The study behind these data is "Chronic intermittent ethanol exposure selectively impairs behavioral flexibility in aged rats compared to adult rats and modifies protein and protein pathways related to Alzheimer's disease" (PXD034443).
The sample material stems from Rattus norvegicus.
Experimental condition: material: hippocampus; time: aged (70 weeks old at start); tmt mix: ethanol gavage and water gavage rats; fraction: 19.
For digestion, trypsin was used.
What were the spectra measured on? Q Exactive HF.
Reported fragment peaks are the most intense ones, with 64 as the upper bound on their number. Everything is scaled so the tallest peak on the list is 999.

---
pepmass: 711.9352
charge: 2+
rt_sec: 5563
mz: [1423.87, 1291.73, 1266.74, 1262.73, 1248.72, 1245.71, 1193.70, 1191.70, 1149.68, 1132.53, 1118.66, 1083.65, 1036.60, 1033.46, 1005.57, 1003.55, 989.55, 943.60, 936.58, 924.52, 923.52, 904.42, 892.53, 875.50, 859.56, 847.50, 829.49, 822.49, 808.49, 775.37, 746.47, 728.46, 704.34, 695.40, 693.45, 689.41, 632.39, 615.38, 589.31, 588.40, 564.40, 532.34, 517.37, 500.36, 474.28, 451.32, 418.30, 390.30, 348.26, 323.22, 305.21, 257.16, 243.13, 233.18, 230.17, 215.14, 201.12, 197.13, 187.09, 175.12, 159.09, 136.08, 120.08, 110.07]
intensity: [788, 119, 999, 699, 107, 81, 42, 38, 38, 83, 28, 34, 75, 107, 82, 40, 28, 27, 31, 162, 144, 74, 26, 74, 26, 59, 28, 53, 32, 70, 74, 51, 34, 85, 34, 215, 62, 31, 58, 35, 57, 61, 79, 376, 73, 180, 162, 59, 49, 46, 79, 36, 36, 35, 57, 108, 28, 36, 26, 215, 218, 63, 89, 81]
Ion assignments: {"500.36": "y(4)", "175.12": "y(1)", "418.30": "b(1)", "924.52": "b(5) isotope", "923.52": "b(5)", "695.40": "b(3)", "1005.57": "y(8)", "305.21": "whole tag", "1036.60": "b(6)", "136.08": "immonium Y", "532.34": "b(2)", "390.30": "a(1)", "728.46": "y(6)", "1149.68": "b(7)", "257.16": "y(2)-NH3", "808.49": "b(4)", "615.38": "y(5)"}
First choice: [TMTpro]-LNYLDILVR (firm)
Modified residues: a TMTpro tag on the N-terminus
Elemental formula: C60[13C]7H112N14[15N]2O17
Calculated mass: 1421.8567 Da
Precursor error: -0.6 ppm
Matched intensity: 25%
Precursor neutral mass: 1421.856 Da